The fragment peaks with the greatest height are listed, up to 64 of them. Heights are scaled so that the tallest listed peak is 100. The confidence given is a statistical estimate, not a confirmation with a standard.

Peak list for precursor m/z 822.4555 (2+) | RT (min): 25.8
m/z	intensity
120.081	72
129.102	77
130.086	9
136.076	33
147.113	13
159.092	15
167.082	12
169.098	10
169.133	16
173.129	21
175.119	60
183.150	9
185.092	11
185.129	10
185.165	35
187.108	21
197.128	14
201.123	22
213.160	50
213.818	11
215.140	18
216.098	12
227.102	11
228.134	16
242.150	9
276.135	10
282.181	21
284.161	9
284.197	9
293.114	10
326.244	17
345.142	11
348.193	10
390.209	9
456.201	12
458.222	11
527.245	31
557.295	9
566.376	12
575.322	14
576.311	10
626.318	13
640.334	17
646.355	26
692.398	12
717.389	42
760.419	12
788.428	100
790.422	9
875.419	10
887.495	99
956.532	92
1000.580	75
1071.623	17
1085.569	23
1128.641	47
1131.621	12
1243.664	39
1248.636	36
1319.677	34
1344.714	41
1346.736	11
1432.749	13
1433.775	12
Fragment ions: y1 = 175.119 | y5 = 575.322 | y6 = 646.355 | y7 = 717.389 | y8 = 788.428 | y9 = 887.495 | y10 = 1000.580 | y11 = 1071.623 | y12 = 1128.641 | y13 = 1243.664 | y14 = 1344.714 | b2 = 187.108 | b2-H2O = 169.098 | b3-H2O = 282.181 | b7-H2O = 626.318 | int. SI-CO = 173.129 | int. AL = 185.129 | int. LV-CO = 185.165 | int. IT-H2O = 197.128 | int. SI = 201.123 | int. LV = 213.160 | int. IT = 215.140 | int. GAL = 242.150 | int. ALV = 284.197 | int. TDGA = 345.142
What it could be:
#1 VSITDGALVAAATLADR (99%)
Elemental formula: C70H122N20O25 | Calculated mass: 1642.8890 Da | Bonds covered: 12 of 16 | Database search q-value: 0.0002 | Observed mass: 1642.896 Da

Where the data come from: Proteins were cut into peptides with trypsin. The measurements used Q Exactive HF as the mass spectrometer and HCD for fragmentation.